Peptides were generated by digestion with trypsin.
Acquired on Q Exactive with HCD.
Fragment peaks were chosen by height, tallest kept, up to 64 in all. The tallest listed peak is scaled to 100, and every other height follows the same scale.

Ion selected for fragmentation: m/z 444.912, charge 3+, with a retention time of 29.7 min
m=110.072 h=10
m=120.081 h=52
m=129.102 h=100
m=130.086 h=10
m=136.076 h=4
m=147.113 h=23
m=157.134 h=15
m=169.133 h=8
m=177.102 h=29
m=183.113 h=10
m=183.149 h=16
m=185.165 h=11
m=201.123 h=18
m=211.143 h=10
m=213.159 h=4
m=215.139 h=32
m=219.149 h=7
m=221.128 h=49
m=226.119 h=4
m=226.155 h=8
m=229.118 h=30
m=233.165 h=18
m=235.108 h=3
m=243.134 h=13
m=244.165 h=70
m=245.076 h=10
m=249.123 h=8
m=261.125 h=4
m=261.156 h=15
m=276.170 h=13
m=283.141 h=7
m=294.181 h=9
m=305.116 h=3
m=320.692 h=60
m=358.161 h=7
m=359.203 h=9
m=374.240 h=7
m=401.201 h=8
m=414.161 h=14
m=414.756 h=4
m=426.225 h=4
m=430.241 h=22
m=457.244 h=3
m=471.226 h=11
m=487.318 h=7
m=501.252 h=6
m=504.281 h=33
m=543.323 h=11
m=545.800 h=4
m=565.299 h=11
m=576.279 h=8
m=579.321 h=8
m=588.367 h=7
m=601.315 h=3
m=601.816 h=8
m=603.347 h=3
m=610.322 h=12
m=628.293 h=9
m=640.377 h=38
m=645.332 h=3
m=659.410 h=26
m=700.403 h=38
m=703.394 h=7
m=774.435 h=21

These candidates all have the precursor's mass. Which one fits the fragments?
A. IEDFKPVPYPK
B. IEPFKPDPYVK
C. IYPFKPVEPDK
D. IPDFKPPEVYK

Answer A: IEDFKPVPYPK.

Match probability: 0.99
Matched peaks:
- 120.081: F immonium
- 129.102: y1-H2O
- 130.086: y1-NH3
- 136.076: Y immonium
- 147.113: y1
- 215.139: a2
- 226.155: y2-H2O
- 243.134: b2
- 244.165: y2
- 294.181: internal PVP
- 358.161: b3
- 414.756: y7++
- 457.244: internal PVPY
- 504.281: y4
- 545.800: y9++
- 601.315: y10-H2O++
- 603.347: y5
- 610.322: y10++
- 700.403: y6